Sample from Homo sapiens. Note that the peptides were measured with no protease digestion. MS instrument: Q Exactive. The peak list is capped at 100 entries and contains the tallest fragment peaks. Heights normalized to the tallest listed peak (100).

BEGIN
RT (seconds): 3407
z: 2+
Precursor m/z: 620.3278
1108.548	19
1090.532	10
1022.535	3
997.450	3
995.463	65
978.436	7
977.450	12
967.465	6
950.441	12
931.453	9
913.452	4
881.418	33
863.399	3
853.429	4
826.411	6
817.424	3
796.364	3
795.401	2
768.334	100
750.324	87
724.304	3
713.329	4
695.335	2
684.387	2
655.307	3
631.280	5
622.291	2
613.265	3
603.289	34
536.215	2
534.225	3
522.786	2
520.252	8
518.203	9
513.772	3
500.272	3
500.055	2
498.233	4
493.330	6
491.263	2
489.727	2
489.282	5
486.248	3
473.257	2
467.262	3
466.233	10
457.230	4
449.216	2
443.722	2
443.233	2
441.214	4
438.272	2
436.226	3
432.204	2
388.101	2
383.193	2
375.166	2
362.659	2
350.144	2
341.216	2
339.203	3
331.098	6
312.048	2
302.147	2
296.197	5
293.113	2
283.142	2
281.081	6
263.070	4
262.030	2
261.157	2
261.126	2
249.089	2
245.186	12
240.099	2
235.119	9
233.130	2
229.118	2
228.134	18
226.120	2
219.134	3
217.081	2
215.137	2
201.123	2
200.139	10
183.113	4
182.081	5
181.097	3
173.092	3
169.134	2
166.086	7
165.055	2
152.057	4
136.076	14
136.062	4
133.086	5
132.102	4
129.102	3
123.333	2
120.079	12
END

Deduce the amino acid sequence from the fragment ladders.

Neutral mass 1238.641 Da (precursor m/z 620.3278, 2+).

The b ions, taken from the N-terminus, build up from a proton (1.007):
b2 235.119: +234.112 = a gap that fits A + Y, or F + S, or H + P (order open)
b3 350.144: +115.025 = D
b4 449.216: +99.072 = V
b5 520.252: +71.036 = A
b7 768.334: +248.082 = a gap that fits M(+15.99) + T (order open)
b8 881.418: +113.084 = L/I
b9 995.463: +114.045 = N
b10 1108.548: +113.085 = L/I
Whole peptide (MH+, less water) minus the last b ion: 113.09 = L/I

So far the sequence reads <234.112>DVA<248.082>LNLL, with masses in place of the unread parts. L = Leu or Ile.

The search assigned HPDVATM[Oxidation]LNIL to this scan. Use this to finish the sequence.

The gap of 234.112 is HP, calculated 234.112.
The gap of 248.082 is TM[Oxidation], calculated 248.083.
Calculated mass 1238.633 Da; observed 1238.641 Da.

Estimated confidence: very strong
Annotated peaks: 132.102: y1, 245.186: y2, 235.119: b2, 350.144: b3, 449.216: b4, 520.252: b5, 768.334: b7, 881.418: b8, 441.214: b8^2, 995.463: b9, 498.233: b9^2, 1108.548: b10, 341.216: y3-18, 603.289: b6-18, 302.147: b6-18^2, 750.324: b7-18, 817.424: b8-64, 432.204: b8-18^2, 977.450: b9-18, 978.436: b9-17, 1090.532: b10-18, 853.429: a8, 967.465: a9, 173.092: internal AT, 200.139: internal LN-28, 228.134: internal LN, 233.130: internal M[Oxidation]L-28, 249.089: internal TM[Oxidation], 261.126: internal M[Oxidation]L, 383.193: internal PDVA, 631.280: internal PDVATM[Oxidation]